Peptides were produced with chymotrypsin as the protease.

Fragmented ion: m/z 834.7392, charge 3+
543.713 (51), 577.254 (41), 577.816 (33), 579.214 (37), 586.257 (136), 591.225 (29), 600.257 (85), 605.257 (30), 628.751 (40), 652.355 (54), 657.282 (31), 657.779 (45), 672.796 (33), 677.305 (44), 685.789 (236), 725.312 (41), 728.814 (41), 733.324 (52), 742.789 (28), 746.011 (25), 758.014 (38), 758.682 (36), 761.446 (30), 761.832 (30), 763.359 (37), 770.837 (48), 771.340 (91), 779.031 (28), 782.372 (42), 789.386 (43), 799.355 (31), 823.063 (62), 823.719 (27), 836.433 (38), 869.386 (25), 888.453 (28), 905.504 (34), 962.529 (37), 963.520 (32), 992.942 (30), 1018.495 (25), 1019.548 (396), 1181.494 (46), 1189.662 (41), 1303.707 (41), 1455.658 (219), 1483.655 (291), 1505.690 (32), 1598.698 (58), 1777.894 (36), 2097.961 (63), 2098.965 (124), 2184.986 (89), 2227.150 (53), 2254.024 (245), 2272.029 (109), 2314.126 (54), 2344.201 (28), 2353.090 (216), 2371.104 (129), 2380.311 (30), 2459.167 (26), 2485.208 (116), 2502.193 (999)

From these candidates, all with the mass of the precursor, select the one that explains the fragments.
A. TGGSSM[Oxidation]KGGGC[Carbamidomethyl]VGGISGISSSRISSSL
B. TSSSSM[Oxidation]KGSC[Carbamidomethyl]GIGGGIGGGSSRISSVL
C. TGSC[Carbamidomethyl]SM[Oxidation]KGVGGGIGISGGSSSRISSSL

TSSSSM[Oxidation]KGSC[Carbamidomethyl]GIGGGIGGGSSRISSVL (B). A count of matched b and y ions gives 3 for A, 22 for B and 2 for C.

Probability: 0.99
Annotation: 543.713 b11++ | 579.214 b6-H2O | 600.257 b12++ | 652.355 y15++ | 657.282 b14++ | 657.779 b14++ M+1 | 685.789 b15++ | 725.312 b7 | 733.324 b16-H2O++ | 761.446 y7 | 761.832 b17-H2O++ | 770.837 b17++ | 799.355 b18++ | 905.504 y9 | 962.529 y10 | 992.942 b22++ | 1018.495 y22-NH3++ | 1019.548 y11 | 1181.494 b12-H2O | 1189.662 y13 | 1303.707 y15 | 1455.658 a16 | 1483.655 b16 | 1777.894 y20 | 2097.961 b23 | 2098.965 b23 M+1 | 2184.986 b24 | 2254.024 b25-H2O | 2272.029 b25 | 2314.126 y25 | 2353.090 b26-H2O | 2371.104 b26 | 2502.193 precursor